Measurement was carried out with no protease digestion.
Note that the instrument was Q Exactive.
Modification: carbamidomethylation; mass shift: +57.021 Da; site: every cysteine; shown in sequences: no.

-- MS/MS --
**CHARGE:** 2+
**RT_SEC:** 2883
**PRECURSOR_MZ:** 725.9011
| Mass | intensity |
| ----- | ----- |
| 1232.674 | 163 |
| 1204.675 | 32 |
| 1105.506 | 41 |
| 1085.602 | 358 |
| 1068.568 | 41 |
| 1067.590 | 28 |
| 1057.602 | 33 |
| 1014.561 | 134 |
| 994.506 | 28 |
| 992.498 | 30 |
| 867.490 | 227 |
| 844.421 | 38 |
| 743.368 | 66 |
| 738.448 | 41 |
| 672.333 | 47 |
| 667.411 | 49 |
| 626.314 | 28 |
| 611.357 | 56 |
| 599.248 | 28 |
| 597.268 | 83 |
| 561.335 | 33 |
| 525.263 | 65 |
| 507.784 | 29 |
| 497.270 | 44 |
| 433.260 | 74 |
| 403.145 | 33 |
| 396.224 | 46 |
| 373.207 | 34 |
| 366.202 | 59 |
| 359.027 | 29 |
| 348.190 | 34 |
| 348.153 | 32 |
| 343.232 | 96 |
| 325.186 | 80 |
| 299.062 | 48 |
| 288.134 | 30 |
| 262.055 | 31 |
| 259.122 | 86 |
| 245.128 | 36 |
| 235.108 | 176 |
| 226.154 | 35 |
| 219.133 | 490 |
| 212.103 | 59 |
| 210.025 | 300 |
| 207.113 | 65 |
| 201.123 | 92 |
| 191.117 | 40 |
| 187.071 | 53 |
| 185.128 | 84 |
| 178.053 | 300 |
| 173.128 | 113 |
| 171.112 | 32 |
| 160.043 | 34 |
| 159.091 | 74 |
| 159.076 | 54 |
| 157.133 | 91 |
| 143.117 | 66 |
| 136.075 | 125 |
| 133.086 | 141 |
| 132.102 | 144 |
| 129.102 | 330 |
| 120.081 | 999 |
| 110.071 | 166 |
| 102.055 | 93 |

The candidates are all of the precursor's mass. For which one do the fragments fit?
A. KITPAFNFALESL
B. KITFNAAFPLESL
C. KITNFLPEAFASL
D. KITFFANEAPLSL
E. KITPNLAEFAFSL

Best fit: E
Matched b and y ions by option: 4 for A, 4 for B, 7 for C, 4 for D and 11 for E.

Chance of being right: 0.99
Fragment ions: 132.10 y1 +L | 219.13 y2 +S | 366.20 y3 +F | 343.23 b3 +KIT | 667.41 b6 +PNL | 738.45 b7 +A | 867.49 b8 +E | 1014.56 b9 +F | 507.78 b9 2+ | 1085.60 b10 +A | 1232.67 b11 +F | 201.12 y2-H2O | 348.19 y3-H2O | 1067.59 b10-H2O | 1068.57 b10-NH3 | 1057.60 a10 | 1204.68 a11 | 157.13 int(LA-CO) | 185.13 int(LA) | 207.11 int(FS-CO) | 212.10 int(PN) | 235.11 int(FS) | 325.19 int(PNL) | 348.15 int(AEF) | 396.22 int(PNLA) | 525.26 int(PNLAE) | 672.33 int(PNLAEF) | 102.06 Imm-E | 120.08 Imm-F